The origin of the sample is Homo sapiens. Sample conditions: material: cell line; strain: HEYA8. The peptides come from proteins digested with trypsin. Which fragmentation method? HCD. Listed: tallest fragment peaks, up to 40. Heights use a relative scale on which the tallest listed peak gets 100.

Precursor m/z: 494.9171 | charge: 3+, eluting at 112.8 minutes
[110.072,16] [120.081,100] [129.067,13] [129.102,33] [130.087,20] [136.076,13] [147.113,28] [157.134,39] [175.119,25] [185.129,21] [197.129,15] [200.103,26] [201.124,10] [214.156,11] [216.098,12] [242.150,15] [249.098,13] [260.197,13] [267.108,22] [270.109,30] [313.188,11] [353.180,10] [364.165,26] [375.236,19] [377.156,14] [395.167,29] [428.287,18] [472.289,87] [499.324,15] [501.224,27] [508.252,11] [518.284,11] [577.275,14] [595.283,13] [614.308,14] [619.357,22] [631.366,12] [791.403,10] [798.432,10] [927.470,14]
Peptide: EHQISPGDFPSLR, 90%
PTMs: none
Monoisotopic mass: 1481.7263 Da
Explained intensity: 54%
Cleavages seen: 9 of 12
Precursor neutral mass: 1481.729 Da
Order not fixed by the main ion series: E1-H2, G7-D8, S11-L12
Identified fragments:
[110.072,16] [H immonium] [120.081,100] [F immonium] [129.067,13] [?] [129.102,33] [?] [130.087,20] [?] [136.076,13] [?] [147.113,28] [?] [157.134,39] [?] [175.119,25] [y1] [185.129,21] [?] [197.129,15] [?] [200.103,26] [?] [201.124,10] [internal-IS] [214.156,11] [internal-QI-CO] [216.098,12] [?] [242.150,15] [internal-QI] [249.098,13] [b2-H2O] [260.197,13] [?] [267.108,22] [b2] [270.109,30] [internal-PGD] [313.188,11] [?] [353.180,10] [?] [364.165,26] [?] [375.236,19] [y3] [377.156,14] [b3-H2O] [395.167,29] [b3] [428.287,18] [?] [472.289,87] [y4] [499.324,15] [?] [501.224,27] [?] [508.252,11] [b4] [518.284,11] [?] [577.275,14] [b5-H2O] [595.283,13] [b5] [614.308,14] [?] [619.357,22] [y5] [631.366,12] [?] [791.403,10] [y7] [798.432,10] [?] [927.470,14] [?]